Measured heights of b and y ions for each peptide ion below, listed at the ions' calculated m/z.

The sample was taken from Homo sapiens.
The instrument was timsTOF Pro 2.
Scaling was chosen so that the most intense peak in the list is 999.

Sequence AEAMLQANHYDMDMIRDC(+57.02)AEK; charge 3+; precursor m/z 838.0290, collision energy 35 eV
Mz 272.124 Int 437 (b3)
Mz 403.165 Int 400 (b4)
Mz 507.223 Int 259 (y4)
Mz 511.742 Int 444 (y8^2)
Mz 634.775 Int 999 (y10^2)
Mz 644.307 Int 81 (b6)
Mz 842.350 Int 326 (y13^2)
Mz 899.371 Int 89 (y14^2)
Mz 934.890 Int 363 (y15^2)
Mz 998.919 Int 407 (y16^2)
Mz 1003.432 Int 577 (b17^2)
Mz 1055.461 Int 74 (y17^2)
Mz 1083.447 Int 74 (b18^2)

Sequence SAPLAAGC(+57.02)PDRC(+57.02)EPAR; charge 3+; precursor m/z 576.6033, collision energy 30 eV
Mz 343.209 Int 465 (y3)
Mz 394.695 Int 801 (y6^2)
Mz 580.750 Int 439 (y9^2)
Mz 609.261 Int 517 (y10^2)
Mz 644.780 Int 482 (y11^2)
Mz 680.298 Int 999 (y12^2)
Mz 736.840 Int 431 (y13^2)
Mz 785.367 Int 293 (y14^2)
Mz 940.419 Int 353 (b10)
Mz 1000.463 Int 431 (y8)

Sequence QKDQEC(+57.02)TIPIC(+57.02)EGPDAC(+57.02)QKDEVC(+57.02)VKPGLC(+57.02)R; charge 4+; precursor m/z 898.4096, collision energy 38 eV
Mz 335.150 Int 702 (y2)
Mz 372.188 Int 257 (b3)
Mz 502.229 Int 524 (b8^2)
Mz 544.789 Int 574 (y9^2)
Mz 602.308 Int 257 (y5)
Mz 607.298 Int 386 (b10^2)
Mz 609.310 Int 317 (y10^2)
Mz 629.289 Int 99 (b5)
Mz 751.834 Int 109 (b12^2)
Mz 789.320 Int 257 (b6)
Mz 1003.451 Int 999 (b8)
Mz 1016.474 Int 257 (y17^2)
Mz 1044.985 Int 465 (y18^2)
Mz 1294.590 Int 307 (y22^2)

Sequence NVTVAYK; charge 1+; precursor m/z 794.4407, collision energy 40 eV
Mz 310.176 Int 434 (y2)
Mz 315.166 Int 80 (b3)
Mz 381.213 Int 579 (y3)
Mz 414.235 Int 999 (b4)
Mz 480.282 Int 434 (y4)
Mz 485.272 Int 608 (b5)
Mz 648.335 Int 514 (b6)
Mz 680.398 Int 217 (y6)

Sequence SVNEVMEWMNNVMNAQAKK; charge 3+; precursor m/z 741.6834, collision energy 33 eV
Mz 301.151 Int 999 (b3)
Mz 346.245 Int 409 (y3)
Mz 430.193 Int 590 (b4)
Mz 717.853 Int 166 (y12^2)
Mz 847.894 Int 923 (y14^2)
Mz 897.428 Int 151 (y15^2)
Mz 961.950 Int 166 (y16^2)
Mz 1018.971 Int 666 (y17^2)
Mz 1117.578 Int 151 (y10)
Mz 1434.698 Int 363 (y12)

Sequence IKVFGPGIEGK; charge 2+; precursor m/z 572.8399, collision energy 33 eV
Mz 204.134 Int 54 (y2)
Mz 242.186 Int 215 (b2)
Mz 333.177 Int 259 (y3)
Mz 341.255 Int 311 (b3)
Mz 446.261 Int 344 (y4)
Mz 488.323 Int 178 (b4)
Mz 503.282 Int 104 (y5)
Mz 545.345 Int 91 (b5)
Mz 600.335 Int 507 (y6)
Mz 657.357 Int 999 (y7)
Mz 699.419 Int 50 (b7)
Mz 804.425 Int 394 (y8)
Mz 812.503 Int 135 (b8)
Mz 903.493 Int 461 (y9)
Mz 941.545 Int 46 (b9)
Mz 998.567 Int 22 (b10)
Mz 1031.588 Int 157 (y10)

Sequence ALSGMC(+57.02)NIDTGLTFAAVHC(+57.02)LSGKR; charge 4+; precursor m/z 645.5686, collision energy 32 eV
Mz 303.214 Int 722 (y2)
Mz 329.182 Int 169 (b4)
Mz 429.224 Int 907 (y7^2)
Mz 460.222 Int 876 (b5)
Mz 514.277 Int 692 (y9^2)
Mz 549.795 Int 184 (y10^2)
Mz 620.253 Int 784 (b6)
Mz 623.330 Int 538 (y11^2)
Mz 673.854 Int 922 (y12^2)
Mz 720.382 Int 384 (y6)
Mz 730.396 Int 307 (y13^2)
Mz 734.296 Int 492 (b7)
Mz 758.906 Int 999 (y14^2)
Mz 857.441 Int 323 (y7)
Mz 866.944 Int 876 (y16^2)
Mz 956.509 Int 200 (y8)
Mz 962.407 Int 230 (b9)
Mz 980.507 Int 476 (y18^2)
Mz 1027.547 Int 323 (y9)
Mz 1098.584 Int 430 (y10)

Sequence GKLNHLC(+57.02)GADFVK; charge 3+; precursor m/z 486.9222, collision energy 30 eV
Mz 299.208 Int 874 (b3)
Mz 393.250 Int 375 (y3)
Mz 523.758 Int 952 (y9^2)
Mz 533.759 Int 500 (b10^2)
Mz 550.310 Int 593 (b5)
Mz 579.314 Int 156 (y5)
Mz 663.394 Int 718 (b6)
Mz 796.366 Int 999 (y7)
Mz 1046.509 Int 156 (y9)

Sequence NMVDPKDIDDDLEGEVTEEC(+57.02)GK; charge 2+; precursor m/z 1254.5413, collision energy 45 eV
Mz 493.208 Int 810 (y4)
Mz 622.250 Int 270 (y5)
Mz 800.361 Int 675 (b7)
Mz 822.366 Int 999 (y7)
Mz 1028.472 Int 351 (b9)
Mz 1371.610 Int 270 (b12)

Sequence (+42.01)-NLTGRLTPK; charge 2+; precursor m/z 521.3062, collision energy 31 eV
Mz 244.166 Int 345 (y2)
Mz 345.213 Int 999 (y3)
Mz 428.214 Int 579 (b4)
Mz 772.468 Int 296 (y7)
Mz 798.447 Int 666 (b7)
Mz 895.500 Int 296 (b8)

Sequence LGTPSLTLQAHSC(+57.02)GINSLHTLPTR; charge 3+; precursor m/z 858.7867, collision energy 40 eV
Mz 276.167 Int 999 (y2)
Mz 362.709 Int 325 (y6^2)
Mz 369.213 Int 493 (b4)
Mz 373.219 Int 493 (y3)
Mz 456.245 Int 289 (b5)
Mz 462.767 Int 795 (y8^2)
Mz 486.303 Int 156 (y4)
Mz 519.788 Int 722 (y9^2)
Mz 587.351 Int 505 (y5)
Mz 604.841 Int 806 (y11^2)
Mz 684.856 Int 301 (y12^2)
Mz 724.410 Int 385 (y6)
Mz 728.372 Int 361 (y13^2)
Mz 796.902 Int 710 (y14^2)
Mz 832.420 Int 481 (y15^2)
Mz 837.494 Int 602 (y7)
Mz 896.450 Int 325 (y16^2)
Mz 924.526 Int 277 (y8)
Mz 952.992 Int 277 (y17^2)
Mz 994.505 Int 541 (b19^2)
Mz 1003.515 Int 241 (y18^2)
Mz 1038.569 Int 120 (y9)
Mz 1060.057 Int 120 (y19^2)
Mz 1103.573 Int 289 (y20^2)
Mz 1119.616 Int 301 (b11)
Mz 1152.100 Int 626 (y21^2)
Mz 1592.796 Int 144 (y14)

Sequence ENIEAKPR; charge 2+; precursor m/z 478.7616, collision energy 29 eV
Mz 272.172 Int 737 (y2)
Mz 400.267 Int 961 (y3)
Mz 471.304 Int 999 (y4)
Mz 600.346 Int 562 (y5)
Mz 713.430 Int 487 (y6)
Mz 782.404 Int 787 (b7)

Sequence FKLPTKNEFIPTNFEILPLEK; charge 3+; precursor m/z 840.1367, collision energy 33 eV
Mz 276.171 Int 245 (b2)
Mz 389.239 Int 210 (y3)
Mz 389.255 Int 368 (b3)
Mz 486.292 Int 169 (y4)
Mz 486.307 Int 386 (b4)
Mz 553.306 Int 275 (b9^2)
Mz 587.355 Int 140 (b5)
Mz 599.376 Int 345 (y5)
Mz 609.848 Int 999 (b10^2)
Mz 650.861 Int 713 (y11^2)
Mz 658.374 Int 310 (b11^2)
Mz 707.403 Int 152 (y12^2)
Mz 708.898 Int 70 (b12^2)
Mz 712.460 Int 234 (y6)
Mz 765.919 Int 140 (b13^2)
Mz 780.937 Int 58 (y13^2)
Mz 839.454 Int 76 (b14^2)
Mz 841.503 Int 58 (y7)
Mz 845.459 Int 123 (y14^2)
Mz 903.975 Int 210 (b15^2)
Mz 960.517 Int 286 (b16^2)
Mz 988.571 Int 123 (y8)
Mz 1017.051 Int 280 (y17^2)
Mz 1017.059 Int 152 (b17^2)
Mz 1065.578 Int 158 (y18^2)
Mz 1065.585 Int 485 (b18^2)
Mz 1102.614 Int 280 (y9)
Mz 1105.604 Int 58 (b9)
Mz 1122.120 Int 199 (y19^2)
Mz 1122.127 Int 561 (b19^2)
Mz 1186.649 Int 368 (b20^2)
Mz 1203.662 Int 304 (y10)
Mz 1218.688 Int 356 (b10)
Mz 1300.715 Int 532 (y11)